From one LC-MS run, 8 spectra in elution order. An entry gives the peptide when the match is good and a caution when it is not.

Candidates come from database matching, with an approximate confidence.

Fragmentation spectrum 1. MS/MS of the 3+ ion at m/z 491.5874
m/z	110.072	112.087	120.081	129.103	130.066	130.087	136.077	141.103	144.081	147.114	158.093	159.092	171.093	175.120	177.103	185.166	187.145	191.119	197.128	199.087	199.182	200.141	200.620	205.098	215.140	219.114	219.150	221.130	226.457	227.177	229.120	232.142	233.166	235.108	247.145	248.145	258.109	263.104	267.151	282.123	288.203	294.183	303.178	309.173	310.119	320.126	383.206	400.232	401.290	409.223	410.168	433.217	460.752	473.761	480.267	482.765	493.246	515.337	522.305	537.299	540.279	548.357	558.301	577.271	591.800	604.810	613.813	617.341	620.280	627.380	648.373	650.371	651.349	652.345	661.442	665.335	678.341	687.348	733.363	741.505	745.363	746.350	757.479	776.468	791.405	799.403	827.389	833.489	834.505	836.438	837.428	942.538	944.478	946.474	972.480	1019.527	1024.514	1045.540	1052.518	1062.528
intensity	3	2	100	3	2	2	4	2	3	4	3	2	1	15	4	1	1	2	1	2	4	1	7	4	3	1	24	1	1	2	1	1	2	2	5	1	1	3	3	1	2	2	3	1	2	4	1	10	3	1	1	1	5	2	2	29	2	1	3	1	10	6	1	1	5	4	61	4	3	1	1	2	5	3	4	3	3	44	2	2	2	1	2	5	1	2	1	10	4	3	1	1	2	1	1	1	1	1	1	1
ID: VFFDLTIGGTPAGR, carrying a sodium ion in place of a proton (+21.982 Da) at an undetermined site
Conf.: 0.90
Matched peaks:
m/z 120.081: F immonium
m/z 613.813: y12(2+)
m/z 687.348: y13(2+)
m/z 219.150: a2
m/z 175.120: y1
m/z 540.279: y11(2+)
m/z 400.232: y4
m/z 200.620: y4(2+)
m/z 247.145: b2
m/z 604.810: y12-H2O(2+)
m/z 215.140: internal-LT
m/z 158.093: y1-NH3
m/z 678.341: y13-H2O(2+)
m/z 303.178: y3
m/z 112.087: R-NH3 immonium
m/z 745.363: b6
m/z 187.145: internal-LT-CO
m/z 232.142: y2
m/z 383.206: y4-NH3
m/z 942.538: y10
m/z 197.128: internal-LT-H2O
m/z 972.480: b9
m/z 1062.528: y11-NH3
m/z 558.301: y6

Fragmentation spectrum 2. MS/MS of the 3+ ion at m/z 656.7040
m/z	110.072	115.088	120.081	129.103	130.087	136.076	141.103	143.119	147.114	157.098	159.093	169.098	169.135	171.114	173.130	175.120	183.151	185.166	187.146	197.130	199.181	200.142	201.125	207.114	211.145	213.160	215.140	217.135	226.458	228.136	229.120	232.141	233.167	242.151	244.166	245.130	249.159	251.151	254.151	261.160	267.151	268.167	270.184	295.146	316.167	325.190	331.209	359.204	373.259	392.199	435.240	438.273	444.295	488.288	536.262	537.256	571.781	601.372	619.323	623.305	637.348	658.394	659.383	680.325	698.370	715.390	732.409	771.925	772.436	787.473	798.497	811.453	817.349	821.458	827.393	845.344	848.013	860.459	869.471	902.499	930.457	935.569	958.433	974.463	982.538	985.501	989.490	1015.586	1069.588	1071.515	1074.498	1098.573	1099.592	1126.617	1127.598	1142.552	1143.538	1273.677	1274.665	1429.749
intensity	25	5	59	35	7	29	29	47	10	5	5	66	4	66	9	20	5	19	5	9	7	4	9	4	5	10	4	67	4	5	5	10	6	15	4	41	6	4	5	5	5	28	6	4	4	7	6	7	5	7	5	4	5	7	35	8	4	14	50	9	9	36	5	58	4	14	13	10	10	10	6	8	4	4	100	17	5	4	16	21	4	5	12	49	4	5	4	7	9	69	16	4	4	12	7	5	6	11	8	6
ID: GVPAVIGVFGSIHLPYPSR picked at isotope +2
Conf.: 0.99
Molecular formula: C93H144N24O23; Calculated mass: 1965.0836 Da
Matched peaks:
m/z 120.081: F immonium
m/z 619.323: y5
m/z 245.130: y2-NH3
m/z 129.103: a2
m/z 136.076: Y immonium
m/z 268.167: internal-VPA
m/z 110.072: H immonium
m/z 175.120: y1
m/z 869.471: y7
m/z 715.390: y13(2+)
m/z 732.409: y6
m/z 1126.617: y10
m/z 1273.677: y11
m/z 771.925: y14(2+)
m/z 1069.588: y9
m/z 637.348: y11(2+)
m/z 359.204: y3
m/z 325.190: b4
m/z 1429.749: y13
m/z 270.184: internal-VIG
m/z 157.098: b2
m/z 254.151: b3
m/z 435.240: y7(2+)
m/z 438.273: internal-PAVIG
m/z 982.538: y8
m/z 821.458: y15(2+)

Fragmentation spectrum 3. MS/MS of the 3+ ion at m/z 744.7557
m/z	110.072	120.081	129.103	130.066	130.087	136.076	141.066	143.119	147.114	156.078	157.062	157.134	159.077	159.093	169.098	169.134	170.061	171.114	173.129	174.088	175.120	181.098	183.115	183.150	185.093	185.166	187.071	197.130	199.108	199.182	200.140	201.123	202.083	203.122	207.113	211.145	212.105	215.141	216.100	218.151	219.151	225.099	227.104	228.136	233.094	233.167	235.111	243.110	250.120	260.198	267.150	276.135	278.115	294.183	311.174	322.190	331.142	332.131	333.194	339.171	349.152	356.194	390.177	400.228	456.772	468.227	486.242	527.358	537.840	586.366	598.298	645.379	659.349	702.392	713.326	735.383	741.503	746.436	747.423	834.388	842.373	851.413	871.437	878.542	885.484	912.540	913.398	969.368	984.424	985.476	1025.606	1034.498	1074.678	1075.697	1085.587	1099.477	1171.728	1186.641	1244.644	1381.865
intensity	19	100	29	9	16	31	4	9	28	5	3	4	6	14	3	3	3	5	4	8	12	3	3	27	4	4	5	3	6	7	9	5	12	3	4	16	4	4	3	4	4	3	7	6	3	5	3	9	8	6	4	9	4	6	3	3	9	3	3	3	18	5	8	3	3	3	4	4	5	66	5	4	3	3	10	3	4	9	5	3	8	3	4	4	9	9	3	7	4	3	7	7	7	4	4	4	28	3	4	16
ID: NSFFQNIPIPPVHTLGPLIK
Conf.: 0.90
Molecular formula: C107H166N26O26; Calculated mass: 2231.2467 Da
Matched peaks:
m/z 120.081: F immonium
m/z 586.366: y11(2+)
m/z 129.103: y1-H2O
m/z 147.114: y1
m/z 1171.728: y11
m/z 183.150: internal-IP-CO
m/z 110.072: H immonium
m/z 349.152: b3
m/z 130.087: y1-NH3
m/z 1381.865: y13
m/z 211.145: internal-IP
m/z 202.083: b2
m/z 276.135: internal-FQ
m/z 200.140: internal-NI-CO
m/z 331.142: b3-H2O
m/z 243.110: internal-QN
m/z 143.119: internal-LG-CO
m/z 390.177: internal-FQN
m/z 174.088: a2
m/z 1074.678: y10
m/z 260.198: y2
m/z 294.183: internal-PPV
m/z 228.136: internal-NI
m/z 356.194: internal-QNI
m/z 171.114: internal-LG
m/z 537.840: y10(2+)
m/z 207.113: internal-SF-CO
m/z 527.358: y5
m/z 645.379: internal-PPVHTL
m/z 215.141: internal-TL
m/z 878.542: y8
m/z 169.134: internal-PV-CO
m/z 834.388: b7-NH3
m/z 197.130: internal-PV
m/z 235.111: internal-SF
m/z 851.413: b7

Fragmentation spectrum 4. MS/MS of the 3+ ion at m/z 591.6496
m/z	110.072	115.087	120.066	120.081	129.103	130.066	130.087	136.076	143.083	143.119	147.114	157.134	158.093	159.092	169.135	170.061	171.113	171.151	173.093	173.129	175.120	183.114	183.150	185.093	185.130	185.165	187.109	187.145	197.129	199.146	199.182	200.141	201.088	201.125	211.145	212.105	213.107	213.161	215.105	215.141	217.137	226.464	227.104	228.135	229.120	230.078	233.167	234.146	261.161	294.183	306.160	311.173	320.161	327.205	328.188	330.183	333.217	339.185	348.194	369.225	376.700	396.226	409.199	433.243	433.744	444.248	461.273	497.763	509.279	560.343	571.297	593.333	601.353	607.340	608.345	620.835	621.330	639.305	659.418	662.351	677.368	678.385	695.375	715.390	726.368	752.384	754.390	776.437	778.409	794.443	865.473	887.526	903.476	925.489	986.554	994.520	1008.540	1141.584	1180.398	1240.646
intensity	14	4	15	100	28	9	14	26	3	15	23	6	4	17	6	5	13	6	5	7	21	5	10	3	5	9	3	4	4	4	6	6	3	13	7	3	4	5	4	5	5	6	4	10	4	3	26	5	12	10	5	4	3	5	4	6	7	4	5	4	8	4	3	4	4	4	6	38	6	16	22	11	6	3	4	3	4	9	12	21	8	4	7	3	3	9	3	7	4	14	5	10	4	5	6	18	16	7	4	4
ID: RDHMVLLEFVTAAGIT
Conf.: 0.99
Molecular formula: C79H129N21O23S; Calculated mass: 1771.9291 Da; Protein's organism: Aequorea victoria
Matched peaks:
m/z 120.081: F immonium
m/z 497.763: b8(2+)
m/z 571.297: b9(2+)
m/z 662.351: b11-H2O(2+)
m/z 994.520: b8
m/z 120.066: y1
m/z 110.072: H immonium
m/z 752.384: b6
m/z 639.305: b5
m/z 376.700: b6(2+)
m/z 1141.584: b9
m/z 330.183: internal-FVT-H2O
m/z 865.473: b7
m/z 348.194: internal-FVT
m/z 215.141: y2-H2O
m/z 1240.646: b10
m/z 433.744: b7(2+) M+1
m/z 433.243: b7(2+)
m/z 320.161: b5(2+)
m/z 409.199: b3
m/z 620.835: b10(2+)

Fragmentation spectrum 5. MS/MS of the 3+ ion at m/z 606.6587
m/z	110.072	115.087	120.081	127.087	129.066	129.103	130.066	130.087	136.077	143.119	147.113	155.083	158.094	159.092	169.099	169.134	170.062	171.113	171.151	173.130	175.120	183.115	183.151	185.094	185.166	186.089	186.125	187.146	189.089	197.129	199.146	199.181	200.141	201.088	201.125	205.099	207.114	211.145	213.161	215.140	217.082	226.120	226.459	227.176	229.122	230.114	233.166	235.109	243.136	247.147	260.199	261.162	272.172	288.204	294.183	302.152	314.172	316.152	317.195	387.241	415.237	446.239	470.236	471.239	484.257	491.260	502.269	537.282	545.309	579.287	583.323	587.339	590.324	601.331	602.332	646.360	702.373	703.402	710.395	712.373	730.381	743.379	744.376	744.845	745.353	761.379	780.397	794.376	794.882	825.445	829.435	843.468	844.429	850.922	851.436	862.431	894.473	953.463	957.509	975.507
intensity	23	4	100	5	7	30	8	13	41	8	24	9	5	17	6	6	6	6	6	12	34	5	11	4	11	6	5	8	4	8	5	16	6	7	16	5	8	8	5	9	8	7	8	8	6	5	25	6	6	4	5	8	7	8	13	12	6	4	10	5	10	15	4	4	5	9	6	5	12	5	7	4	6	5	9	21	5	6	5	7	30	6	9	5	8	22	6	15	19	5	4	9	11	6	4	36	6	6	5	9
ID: PGFISVEILTDTVEAAR
Conf.: 0.99
Molecular formula: C81H132N20O27; Calculated mass: 1816.9571 Da
Matched peaks:
m/z 120.081: F immonium
m/z 862.431: y8
m/z 175.120: y1
m/z 730.381: b7
m/z 761.379: y7
m/z 646.360: y6
m/z 446.239: y4
m/z 545.309: y5
m/z 302.152: b3
m/z 844.429: y8-H2O
m/z 415.237: b4
m/z 317.195: y3
m/z 155.083: b2
m/z 975.507: y9
m/z 843.468: b8
m/z 583.323: b6-H2O
m/z 712.373: b7-H2O
m/z 502.269: b5
m/z 743.379: y7-H2O
m/z 957.509: y9-H2O
m/z 387.241: a4
m/z 601.331: b6
m/z 158.094: y1-NH3
m/z 484.257: b5-H2O
m/z 127.087: a2
m/z 702.373: y13(2+)
m/z 316.152: internal-SVE

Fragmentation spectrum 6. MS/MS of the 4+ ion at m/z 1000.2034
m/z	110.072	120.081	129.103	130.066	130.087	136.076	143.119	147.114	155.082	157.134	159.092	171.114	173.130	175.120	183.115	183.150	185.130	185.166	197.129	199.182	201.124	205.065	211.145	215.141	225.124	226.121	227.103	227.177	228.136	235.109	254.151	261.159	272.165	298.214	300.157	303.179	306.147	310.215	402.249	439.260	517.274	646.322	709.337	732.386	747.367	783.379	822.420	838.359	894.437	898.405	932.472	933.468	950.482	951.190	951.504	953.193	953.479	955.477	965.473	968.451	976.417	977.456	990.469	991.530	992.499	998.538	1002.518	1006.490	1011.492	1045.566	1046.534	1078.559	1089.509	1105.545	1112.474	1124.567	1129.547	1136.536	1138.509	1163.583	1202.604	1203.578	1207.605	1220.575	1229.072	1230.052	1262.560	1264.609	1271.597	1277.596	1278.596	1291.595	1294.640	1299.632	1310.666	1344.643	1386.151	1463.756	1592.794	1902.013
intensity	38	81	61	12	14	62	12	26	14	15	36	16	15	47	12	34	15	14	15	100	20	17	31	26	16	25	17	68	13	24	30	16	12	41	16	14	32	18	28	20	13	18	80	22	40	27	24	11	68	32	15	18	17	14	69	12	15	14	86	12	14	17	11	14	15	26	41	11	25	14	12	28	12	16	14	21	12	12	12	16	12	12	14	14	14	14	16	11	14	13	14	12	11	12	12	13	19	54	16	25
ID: M[Oxidation]GGTTQYTVNNQMVNATLMNIADNPTNVQLPGMYNK, carrying a potassium ion in place of a proton (+37.956 Da) at an undetermined site
Conf.: 0.20
Other contenders: MGGTTQYTVNNQM[Oxidation]VNATLMNIADNPTNVQLPGMYNK plus a potassium ion in place of a proton (+37.956 Da), site not determined, probability 0.15
Matched peaks (best match):
m/z 709.337: y6
m/z 136.076: Y immonium
m/z 129.103: y1-H2O
m/z 898.405: y16-NH3(2+)
m/z 147.114: y1
m/z 822.420: y7
m/z 205.065: b2
m/z 950.482: y8
m/z 1163.583: y10
m/z 261.159: y2
m/z 1229.072: y22(2+)
m/z 1278.596: y23(2+)
m/z 130.087: y1-NH3
m/z 1220.575: y22-NH3(2+)
m/z 1136.536: y20(2+)

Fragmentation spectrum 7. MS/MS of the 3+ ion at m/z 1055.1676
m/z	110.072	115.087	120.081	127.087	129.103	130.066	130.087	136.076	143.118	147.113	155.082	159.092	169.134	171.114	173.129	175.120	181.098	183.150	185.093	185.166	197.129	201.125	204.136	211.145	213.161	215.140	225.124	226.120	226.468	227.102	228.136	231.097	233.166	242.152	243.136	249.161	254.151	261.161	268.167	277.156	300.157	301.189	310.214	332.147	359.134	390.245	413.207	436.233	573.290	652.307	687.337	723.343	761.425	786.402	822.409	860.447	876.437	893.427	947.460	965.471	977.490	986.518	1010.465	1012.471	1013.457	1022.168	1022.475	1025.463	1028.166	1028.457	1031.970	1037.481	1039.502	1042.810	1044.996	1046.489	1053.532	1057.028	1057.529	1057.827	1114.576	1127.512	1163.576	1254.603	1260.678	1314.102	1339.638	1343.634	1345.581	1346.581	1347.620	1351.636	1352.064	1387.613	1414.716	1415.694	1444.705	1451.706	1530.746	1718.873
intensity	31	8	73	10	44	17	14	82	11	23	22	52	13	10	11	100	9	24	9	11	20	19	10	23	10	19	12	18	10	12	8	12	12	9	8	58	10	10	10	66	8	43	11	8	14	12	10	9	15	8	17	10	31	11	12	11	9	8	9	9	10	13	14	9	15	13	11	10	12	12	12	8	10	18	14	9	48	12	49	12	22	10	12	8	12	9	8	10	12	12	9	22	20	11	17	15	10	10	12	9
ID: IYLFGDSITEMSFEDGGWGASLVNHFNR picked at isotope +1
Conf.: 0.90
Molecular formula: C143H204N36O44S; Calculated mass: 3161.4553 Da
Matched peaks:
m/z 175.120: y1
m/z 136.076: Y immonium
m/z 120.081: F immonium
m/z 277.156: b2
m/z 249.161: a2
m/z 159.092: W immonium
m/z 110.072: H immonium
m/z 1114.576: y10
m/z 687.337: y5
m/z 1414.716: y13
m/z 573.290: y4
m/z 986.518: y8
m/z 390.245: b3
m/z 786.402: y6
m/z 1127.512: y20(2+)
m/z 436.233: y3
m/z 1012.471: y18(2+)
m/z 1339.638: b12-H2O

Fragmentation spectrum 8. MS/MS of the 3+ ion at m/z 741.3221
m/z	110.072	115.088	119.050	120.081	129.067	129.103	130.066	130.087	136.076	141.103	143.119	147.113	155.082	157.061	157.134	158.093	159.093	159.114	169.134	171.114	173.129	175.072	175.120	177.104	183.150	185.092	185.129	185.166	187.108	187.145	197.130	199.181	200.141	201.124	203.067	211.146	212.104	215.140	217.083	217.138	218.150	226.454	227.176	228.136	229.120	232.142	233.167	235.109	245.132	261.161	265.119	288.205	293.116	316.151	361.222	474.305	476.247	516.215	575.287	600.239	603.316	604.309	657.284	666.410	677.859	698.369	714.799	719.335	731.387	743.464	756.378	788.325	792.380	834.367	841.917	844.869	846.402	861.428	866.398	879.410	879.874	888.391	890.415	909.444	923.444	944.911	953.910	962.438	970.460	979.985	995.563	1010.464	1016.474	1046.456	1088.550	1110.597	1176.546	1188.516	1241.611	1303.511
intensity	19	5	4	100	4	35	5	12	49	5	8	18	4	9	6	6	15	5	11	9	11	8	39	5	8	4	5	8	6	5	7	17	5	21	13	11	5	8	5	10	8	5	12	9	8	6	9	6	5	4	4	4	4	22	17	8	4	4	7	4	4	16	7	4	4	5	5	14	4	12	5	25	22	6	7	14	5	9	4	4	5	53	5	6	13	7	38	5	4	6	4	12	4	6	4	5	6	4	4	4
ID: SDIMSIFDDLTQDDQDSVR, carrying a sodium ion in place of a proton (+21.982 Da) at an undetermined site
Conf.: 0.90
Matched peaks:
m/z 120.081: F immonium
m/z 888.391: y15(2+)
m/z 175.120: y1
m/z 953.910: y16(2+)
m/z 788.325: y13(2+)
m/z 316.151: b3
m/z 201.124: internal-SI
m/z 361.222: y3
m/z 604.309: y5
m/z 719.335: y6
m/z 844.869: y14(2+)
m/z 203.067: b2
m/z 1010.464: y17(2+)
m/z 173.129: internal-SI-CO
m/z 217.138: internal-IM-CO
m/z 233.167: internal-IF-CO
m/z 215.140: internal-LT
m/z 229.120: internal-DI
m/z 175.072: a2
m/z 944.911: y16-H2O(2+)
m/z 197.130: internal-LT-H2O
m/z 657.284: y11(2+)
m/z 1046.456: y9-NH3
m/z 1176.546: y10
m/z 834.367: y7
m/z 187.108: internal-SV
m/z 158.093: y1-NH3
m/z 245.132: internal-IM
m/z 879.874: y15-NH3(2+)
m/z 714.799: y12(2+)
m/z 187.145: internal-LT-CO
m/z 159.114: internal-SV-CO
m/z 261.161: internal-IF
m/z 516.215: b5-H2O
m/z 476.247: y4

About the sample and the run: Digestion of the proteins employed trypsin. Which fragmentation method? HCD.